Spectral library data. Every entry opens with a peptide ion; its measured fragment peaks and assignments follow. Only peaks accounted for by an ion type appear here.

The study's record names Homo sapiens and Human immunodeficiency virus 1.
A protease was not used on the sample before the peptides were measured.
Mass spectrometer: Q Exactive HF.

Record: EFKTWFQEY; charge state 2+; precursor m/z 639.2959
101.071[18%][immonium Q] 102.055[25%][a1]
120.081[66%][immonium F] 136.076[85%][immonium Y]
182.081[83%][y1] 249.124[26%][a2]
259.108[12%][b2-H2O] 277.118[8%][b2]
293.113[100%][y2-H2O] 311.124[10%][y2]
387.203[8%][b3-H2O] 405.177[11%][int. FQE]
421.172[20%][y3-H2O] 435.203[7%][int. TWF]
439.183[6%][y3] 488.251[13%][b4-H2O]
563.298[7%][int. FKTW] 674.330[28%][b5-H2O]
821.400[21%][b6-H2O] 839.409[6%][b6]
949.457[10%][b7-H2O] 967.467[7%][b7]
1001.472[10%][y7]
Reliability: 99%

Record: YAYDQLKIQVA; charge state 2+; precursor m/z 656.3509
101.071[13%][immonium Q] 136.076[100%][immonium Y]
189.123[22%][y2] 207.113[62%][a2]
228.134[4%][int. QV] 235.108[47%][b2]
242.150[10%][int. QL] 244.092[5%][int. DQ]
279.097[8%][int. YD] 299.171[5%][y3-H2O]
341.218[4%][int. IQV] 357.177[4%][int. DQL]
398.171[4%][b3] 407.156[8%][int. YDQ]
469.313[10%][int. KIQV] 513.198[5%][b4]
520.241[4%][int. YDQL] 641.257[4%][b5]
671.445[9%][y6] 754.339[8%][b6]
799.503[7%][y7] 882.436[6%][b7]
914.530[12%][y8] 977.506[4%][b8-H2O]
995.520[12%][b8] 1077.594[9%][y9]
1123.577[14%][b9]
Reliability: 99%

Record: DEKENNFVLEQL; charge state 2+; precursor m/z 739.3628
102.055[12%][immonium E] 120.081[41%][immonium F]
132.102[18%][y1] 217.082[38%][a2]
242.150[64%][y2-H2O] 243.134[100%][y2-NH3]
260.160[45%][y2] 371.192[34%][y3-H2O]
372.176[20%][y3-NH3] 389.203[10%][y3]
730.300[12%][b6] 877.367[14%][b7]
959.410[17%][b8-NH3] 976.434[27%][b8]
1072.491[9%][b9-NH3] 1089.516[10%][b9]
Reliability: 99%